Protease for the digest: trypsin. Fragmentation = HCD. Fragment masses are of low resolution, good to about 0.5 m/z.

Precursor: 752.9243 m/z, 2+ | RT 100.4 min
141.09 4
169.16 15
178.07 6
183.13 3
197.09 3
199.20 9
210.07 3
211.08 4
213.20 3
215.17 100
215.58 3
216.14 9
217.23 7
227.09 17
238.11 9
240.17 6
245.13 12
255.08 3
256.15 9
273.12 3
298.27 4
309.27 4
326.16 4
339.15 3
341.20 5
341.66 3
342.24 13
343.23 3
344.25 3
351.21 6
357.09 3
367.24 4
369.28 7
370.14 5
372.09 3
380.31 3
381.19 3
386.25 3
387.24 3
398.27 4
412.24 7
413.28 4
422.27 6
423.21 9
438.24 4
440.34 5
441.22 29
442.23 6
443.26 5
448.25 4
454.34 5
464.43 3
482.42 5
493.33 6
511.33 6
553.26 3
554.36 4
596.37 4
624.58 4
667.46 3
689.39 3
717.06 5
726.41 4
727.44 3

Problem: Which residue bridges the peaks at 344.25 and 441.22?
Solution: The spacing comes out at 96.97. That corresponds to proline (P), residue mass 97.05.

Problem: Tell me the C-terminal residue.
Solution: Valine, V.

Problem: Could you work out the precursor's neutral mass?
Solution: By the relation M = (m/z − 1.00728) × 2, M is 1503.834 Da.

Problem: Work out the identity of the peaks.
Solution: {"215.17": "y2 +PV", "344.25": "y3 +E", "441.22": "y4 +P", "240.17": "b3 +AAP", "398.27": "b5 +AS", "511.33": "b6 +I", "423.21": "y4-H2O", "380.31": "b5-H2O", "493.33": "b6-H2O", "442.23": "y4 isotope"}

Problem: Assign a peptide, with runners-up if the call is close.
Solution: AAPASILPFPVPEPV
Confidence: firm
Alternative assignments: none

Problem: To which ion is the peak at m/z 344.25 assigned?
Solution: Peak at m/z 344.25, assigned y3: the last 3 residues (EPV), charge 1+.

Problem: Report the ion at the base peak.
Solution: The signal at m/z 215.17 is annotated y2: the last 2 residues (PV), charge 1+.